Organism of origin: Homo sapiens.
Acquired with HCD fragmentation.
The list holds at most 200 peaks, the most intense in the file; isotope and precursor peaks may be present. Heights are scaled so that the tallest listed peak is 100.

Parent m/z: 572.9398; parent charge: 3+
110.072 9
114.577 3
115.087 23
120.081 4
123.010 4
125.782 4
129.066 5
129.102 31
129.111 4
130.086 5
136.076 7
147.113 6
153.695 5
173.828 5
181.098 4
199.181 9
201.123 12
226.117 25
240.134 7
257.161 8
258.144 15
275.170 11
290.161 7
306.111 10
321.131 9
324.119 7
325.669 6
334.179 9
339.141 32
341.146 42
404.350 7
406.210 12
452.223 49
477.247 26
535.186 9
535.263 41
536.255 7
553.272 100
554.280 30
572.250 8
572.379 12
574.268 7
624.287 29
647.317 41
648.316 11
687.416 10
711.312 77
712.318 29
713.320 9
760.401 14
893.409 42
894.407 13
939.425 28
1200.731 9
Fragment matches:
m/z 147.11: y1
m/z 275.17: y2
m/z 406.21: y3
m/z 477.25: y4
m/z 624.29: y5
m/z 711.31: y6
m/z 939.43: y8
m/z 339.14: b3
m/z 452.22: b4
m/z 553.27: b5
m/z 325.67: b6^2
m/z 893.41: b8
m/z 129.10: y1-18
m/z 130.09: y1-17
m/z 257.16: y2-18
m/z 258.14: y2-17
m/z 647.32: y6-64
m/z 760.40: y7-64
m/z 321.13: b3-18
m/z 535.26: b5-18
m/z 201.12: int(LS)
m/z 226.12: int(PQ)
m/z 306.11: int(SM[Oxidation]A)
m/z 341.15: int(PQD)
m/z 110.07: imm. H
m/z 554.28: b5 M+1
m/z 648.32: y6-64 M+1
m/z 712.32: y6 M+1
m/z 713.32: y6 M+2
m/z 894.41: b8 M+1
Match: NSHITPQDLSM[Oxidation]AMQK - 99%
Mods: oxidation on M11
Formula: C70H117N21O25S2
Mass error: +0.3 ppm
Bond coverage: 12 of 14
Protein's organism: Homo sapiens